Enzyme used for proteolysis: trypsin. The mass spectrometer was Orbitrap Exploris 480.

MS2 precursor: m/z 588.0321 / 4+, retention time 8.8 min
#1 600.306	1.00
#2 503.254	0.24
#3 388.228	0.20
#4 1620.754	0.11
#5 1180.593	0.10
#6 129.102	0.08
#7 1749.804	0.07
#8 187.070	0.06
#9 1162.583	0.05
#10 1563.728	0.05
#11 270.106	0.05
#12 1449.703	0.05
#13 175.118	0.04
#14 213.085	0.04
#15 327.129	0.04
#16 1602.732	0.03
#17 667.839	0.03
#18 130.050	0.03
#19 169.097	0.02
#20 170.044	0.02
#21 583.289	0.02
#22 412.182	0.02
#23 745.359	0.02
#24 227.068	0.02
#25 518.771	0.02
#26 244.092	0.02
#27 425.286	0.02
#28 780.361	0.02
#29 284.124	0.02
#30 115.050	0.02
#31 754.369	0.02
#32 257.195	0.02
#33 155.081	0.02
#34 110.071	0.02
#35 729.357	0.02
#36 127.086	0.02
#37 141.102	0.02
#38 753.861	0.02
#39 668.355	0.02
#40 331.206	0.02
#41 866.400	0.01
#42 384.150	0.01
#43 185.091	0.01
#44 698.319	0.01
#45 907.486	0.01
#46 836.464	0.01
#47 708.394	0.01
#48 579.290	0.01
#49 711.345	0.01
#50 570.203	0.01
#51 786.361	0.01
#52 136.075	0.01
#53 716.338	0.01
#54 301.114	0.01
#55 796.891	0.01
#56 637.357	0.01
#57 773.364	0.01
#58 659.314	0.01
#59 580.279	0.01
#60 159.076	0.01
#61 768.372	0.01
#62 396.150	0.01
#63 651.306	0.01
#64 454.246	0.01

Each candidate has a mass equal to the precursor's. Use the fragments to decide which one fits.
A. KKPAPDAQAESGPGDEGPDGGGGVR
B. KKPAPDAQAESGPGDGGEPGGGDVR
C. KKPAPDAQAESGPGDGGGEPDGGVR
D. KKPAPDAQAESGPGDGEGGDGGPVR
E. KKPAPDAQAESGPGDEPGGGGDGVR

C
For the b and y ions, the match counts are 15 for A, 17 for B, 23 for C, 16 for D and 15 for E.

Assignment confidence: firm
Ions assigned: 175.12 y1 | 331.21 y3 | 388.23 y4 | 503.25 y5 | 600.31 y6 | 729.36 y7 | 786.36 y8 | 257.20 b2 | 129.10 b2(2+) | 425.29 b4 | 637.36 b6 | 708.39 b7 | 836.46 b8 | 907.49 b9 | 454.25 b9(2+) | 518.77 b10(2+) | 1180.59 b12 | 667.84 b14(2+) | 1449.70 b15 | 753.86 b16(2+) | 1563.73 b17 | 1620.75 b18 | 1749.80 b19 | 583.29 y6-NH3 | 711.35 y7-H2O | 768.37 y8-H2O | 1162.58 b12-H2O | 659.31 b14-NH3(2+) | 716.34 b15-H2O(2+) | 745.36 b16-NH3(2+) | 773.36 b17-H2O(2+) | 1602.73 b18-H2O | 866.40 b19-H2O(2+) | 115.05 GG internal | 127.09 GP-CO internal | 141.10 PA-CO internal | 155.08 GP internal | 159.08 DA-CO internal | 169.10 PA internal | 185.09 PD-CO internal | 187.07 DA internal | 213.09 PD internal | 244.09 GGE internal | 270.11 PGD internal | 284.12 APD internal | 301.11 GGGE internal | 327.13 GPGD internal | 384.15 PGDGG internal | 412.18 PDAQ internal | 754.37 b16(2+) isotope